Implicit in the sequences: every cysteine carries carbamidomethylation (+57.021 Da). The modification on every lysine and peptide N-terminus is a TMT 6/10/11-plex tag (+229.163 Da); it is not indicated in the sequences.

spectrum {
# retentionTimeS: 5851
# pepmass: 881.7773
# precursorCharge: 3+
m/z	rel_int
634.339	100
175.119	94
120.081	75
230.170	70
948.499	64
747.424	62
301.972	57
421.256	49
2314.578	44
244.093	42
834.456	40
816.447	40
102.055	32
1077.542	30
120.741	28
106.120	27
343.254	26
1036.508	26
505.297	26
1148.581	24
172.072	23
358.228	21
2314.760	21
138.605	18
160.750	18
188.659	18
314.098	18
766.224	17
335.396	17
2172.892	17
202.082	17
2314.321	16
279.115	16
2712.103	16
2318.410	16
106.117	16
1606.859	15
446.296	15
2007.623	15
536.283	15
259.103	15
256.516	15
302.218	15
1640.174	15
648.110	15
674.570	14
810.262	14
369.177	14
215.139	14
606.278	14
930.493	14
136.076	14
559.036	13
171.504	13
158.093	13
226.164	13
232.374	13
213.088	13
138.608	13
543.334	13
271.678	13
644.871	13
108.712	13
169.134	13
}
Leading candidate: QFELSNEAVAAAFSGNLEDFVR (high)
PTMs: only the fixed ones
Molecular formula: C115[13C]4H180N29[15N]O38
Calculated monoisotopic mass: 2642.3179 Da
Precursor error: -3.0 ppm
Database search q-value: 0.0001
Source protein: Proteasomal ubiquitin receptor ADRM1 homolog (Rpn13, Q7K2G1)
Position in protein: 318-339
Precursor neutral mass: 2642.310 Da
Peaks accounted for: 634.339 -> b3 | 175.119 -> y1 | 120.081 -> F immonium | 230.170 -> tag ion | 948.499 -> b6 | 747.424 -> b4 | 421.256 -> y3 | 244.093 -> internal-NE | 834.456 -> b5 | 816.447 -> b5-H2O | 102.055 -> E immonium | 1077.542 -> b7 | 1036.508 -> y9 | 505.297 -> b2 | 1148.581 -> b8 | 172.072 -> internal-GN | 358.228 -> b1 | 202.082 -> internal-SN | 536.283 -> y4 | 259.103 -> internal-SGN | 930.493 -> b6-H2O | 158.093 -> y1-NH3

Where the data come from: Organism of origin: Drosophila melanogaster. Sample conditions: material: whole embryos; time: 3-5 h after egg laying (post-MZT); extract: iPOND streptavidin pull-down of EdU-labelled nascent chromatin; multiplexed conditions: EdU pulse and thymidine chase replicates. Protease used: trypsin. The method of fragmentation was HCD.